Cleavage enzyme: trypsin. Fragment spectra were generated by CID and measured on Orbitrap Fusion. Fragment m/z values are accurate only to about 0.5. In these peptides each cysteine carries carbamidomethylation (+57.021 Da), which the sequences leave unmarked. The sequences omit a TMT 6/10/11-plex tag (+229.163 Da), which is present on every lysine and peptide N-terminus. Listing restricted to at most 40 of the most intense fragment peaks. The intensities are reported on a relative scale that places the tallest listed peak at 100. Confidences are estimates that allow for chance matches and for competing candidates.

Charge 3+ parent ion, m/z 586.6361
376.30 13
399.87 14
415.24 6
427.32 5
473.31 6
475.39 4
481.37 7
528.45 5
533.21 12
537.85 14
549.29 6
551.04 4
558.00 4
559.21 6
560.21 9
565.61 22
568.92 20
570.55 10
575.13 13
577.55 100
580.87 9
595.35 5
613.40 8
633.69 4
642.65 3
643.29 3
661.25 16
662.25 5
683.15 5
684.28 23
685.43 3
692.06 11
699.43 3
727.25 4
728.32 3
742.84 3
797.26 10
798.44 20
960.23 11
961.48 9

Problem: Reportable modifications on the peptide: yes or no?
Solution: Nope.

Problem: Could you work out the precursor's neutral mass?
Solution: In daltons, 1756.886, from (m/z − 1.00728) × 3.

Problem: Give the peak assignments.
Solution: 533.21 = y4, 661.25 = y5 +Q, 798.44 = y6 +H, 399.87 = y6++, 537.85 = y8++ +IY, 595.35 = y9++ +D, 415.24 = b2 +GQ, 684.28 = b5 +PGD, 797.26 = b6 +I, 960.23 = b7 +Y, 549.29 = b8++ +H, 613.40 = b9++ +Q, 643.29 = y5-H2O, 580.87 = p-H2O+++, 662.25 = y5 M+1, 685.43 = b5 M+1

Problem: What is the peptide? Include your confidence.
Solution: GQPGDIYHQTWAR
Posterior probability: 0.99
Could also be: nothing close